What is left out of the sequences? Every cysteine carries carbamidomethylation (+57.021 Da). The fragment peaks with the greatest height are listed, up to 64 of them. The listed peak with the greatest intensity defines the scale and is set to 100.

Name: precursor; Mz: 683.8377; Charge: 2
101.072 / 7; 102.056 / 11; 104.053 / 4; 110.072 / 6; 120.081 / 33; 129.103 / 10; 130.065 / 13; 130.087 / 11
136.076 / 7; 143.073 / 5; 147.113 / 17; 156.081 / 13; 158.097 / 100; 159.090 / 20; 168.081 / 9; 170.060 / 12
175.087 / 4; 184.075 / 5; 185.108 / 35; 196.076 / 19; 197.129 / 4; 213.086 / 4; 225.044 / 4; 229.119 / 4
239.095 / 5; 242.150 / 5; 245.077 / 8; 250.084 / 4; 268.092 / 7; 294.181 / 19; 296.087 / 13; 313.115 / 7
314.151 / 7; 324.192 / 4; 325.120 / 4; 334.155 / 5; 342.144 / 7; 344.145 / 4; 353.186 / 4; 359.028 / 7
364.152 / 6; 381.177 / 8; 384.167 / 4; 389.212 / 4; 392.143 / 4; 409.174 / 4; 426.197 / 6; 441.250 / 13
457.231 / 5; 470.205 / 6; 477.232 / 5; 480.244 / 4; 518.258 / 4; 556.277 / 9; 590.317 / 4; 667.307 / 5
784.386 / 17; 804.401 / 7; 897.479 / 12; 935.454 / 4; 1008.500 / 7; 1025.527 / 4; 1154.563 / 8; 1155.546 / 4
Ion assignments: 147.113 = y1 +K, 294.181 = y2 +F, 441.250 = y3 +F, 556.277 = y4 +D, 784.386 = y6 +VE, 897.479 = y7 +L, 1025.527 = y8 +Q, 1154.563 = y9 +E, 342.144 = b2 +(+26.02)-WE, 470.205 = b3 +Q, 129.103 = y1-H2O, 130.087 = y1-NH3, 667.307 = y5-H2O, 334.155 = y5-H2O 2+, 1008.500 = y8-NH3, 185.108 = a1, 314.151 = a2, 344.145 = internal-VED, 392.143 = internal-EDF, 457.231 = internal-LVED, 101.072 = immonium Q, 102.056 = immonium E, 120.081 = immonium F, 159.090 = immonium W
First choice: (+26.02)-WEQLVEDFFK
Certainty: 85%
Modified residues: an acetaldehyde adduct on the N-terminus
Calculated monoisotopic mass: 1365.6605 Da
Mass error: +0.3 ppm
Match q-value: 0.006

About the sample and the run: Cleaved with trypsin. Fragmentation mode: HCD.